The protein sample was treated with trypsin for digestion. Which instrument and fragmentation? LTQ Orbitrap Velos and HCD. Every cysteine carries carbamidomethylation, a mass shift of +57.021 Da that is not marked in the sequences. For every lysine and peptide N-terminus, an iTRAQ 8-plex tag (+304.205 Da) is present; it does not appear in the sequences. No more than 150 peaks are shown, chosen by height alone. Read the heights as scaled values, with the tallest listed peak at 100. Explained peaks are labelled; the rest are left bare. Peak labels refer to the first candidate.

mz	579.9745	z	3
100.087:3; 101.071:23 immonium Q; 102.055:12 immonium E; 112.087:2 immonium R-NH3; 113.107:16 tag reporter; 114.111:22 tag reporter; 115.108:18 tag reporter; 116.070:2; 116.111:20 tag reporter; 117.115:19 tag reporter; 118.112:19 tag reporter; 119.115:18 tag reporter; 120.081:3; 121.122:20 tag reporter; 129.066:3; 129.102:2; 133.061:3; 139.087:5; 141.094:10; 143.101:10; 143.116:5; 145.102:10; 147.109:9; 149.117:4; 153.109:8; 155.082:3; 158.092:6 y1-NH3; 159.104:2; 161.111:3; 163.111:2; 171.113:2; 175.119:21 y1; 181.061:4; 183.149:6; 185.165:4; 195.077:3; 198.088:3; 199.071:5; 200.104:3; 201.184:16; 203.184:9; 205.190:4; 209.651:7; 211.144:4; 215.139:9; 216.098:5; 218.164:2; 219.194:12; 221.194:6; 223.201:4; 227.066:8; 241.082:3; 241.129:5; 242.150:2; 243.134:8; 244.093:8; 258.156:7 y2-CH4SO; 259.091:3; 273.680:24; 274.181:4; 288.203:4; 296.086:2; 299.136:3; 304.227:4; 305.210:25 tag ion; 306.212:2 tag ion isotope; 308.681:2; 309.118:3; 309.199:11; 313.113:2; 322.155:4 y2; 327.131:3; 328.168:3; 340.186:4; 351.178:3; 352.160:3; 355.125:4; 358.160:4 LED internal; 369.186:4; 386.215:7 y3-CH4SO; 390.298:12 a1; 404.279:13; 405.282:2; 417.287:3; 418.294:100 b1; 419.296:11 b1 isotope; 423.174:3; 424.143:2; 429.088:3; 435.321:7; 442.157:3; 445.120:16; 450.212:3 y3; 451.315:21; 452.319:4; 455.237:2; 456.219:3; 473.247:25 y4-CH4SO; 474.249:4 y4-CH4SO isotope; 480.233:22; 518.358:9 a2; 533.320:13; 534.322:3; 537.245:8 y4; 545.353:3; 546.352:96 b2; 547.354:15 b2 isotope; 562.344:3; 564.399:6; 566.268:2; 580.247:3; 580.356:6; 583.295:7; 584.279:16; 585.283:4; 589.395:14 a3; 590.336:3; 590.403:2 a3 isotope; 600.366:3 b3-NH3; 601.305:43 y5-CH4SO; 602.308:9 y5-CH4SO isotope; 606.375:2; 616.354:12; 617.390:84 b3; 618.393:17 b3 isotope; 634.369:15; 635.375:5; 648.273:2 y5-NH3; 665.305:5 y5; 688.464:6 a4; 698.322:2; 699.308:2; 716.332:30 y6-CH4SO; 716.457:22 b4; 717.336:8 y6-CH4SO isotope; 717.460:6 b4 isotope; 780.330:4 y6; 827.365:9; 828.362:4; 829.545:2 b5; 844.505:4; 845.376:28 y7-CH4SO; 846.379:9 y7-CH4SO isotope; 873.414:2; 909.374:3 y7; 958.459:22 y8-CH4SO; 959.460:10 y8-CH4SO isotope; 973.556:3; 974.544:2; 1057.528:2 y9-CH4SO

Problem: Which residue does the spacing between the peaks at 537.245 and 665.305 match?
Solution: The residue matching the gap of 128.060 is glutamine (Q), residue mass 128.059.

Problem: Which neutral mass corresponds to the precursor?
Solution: A neutral mass of 1736.902 Da follows from (m/z − 1.00728) × 3.

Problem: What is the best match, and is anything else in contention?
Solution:
1) IQAVLEDQSQM[+15.9949]R (0.99)

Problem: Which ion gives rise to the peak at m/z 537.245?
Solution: m/z 537.245 corresponds to y4, i.e. the last 4 residues (SQMR), charge 1+.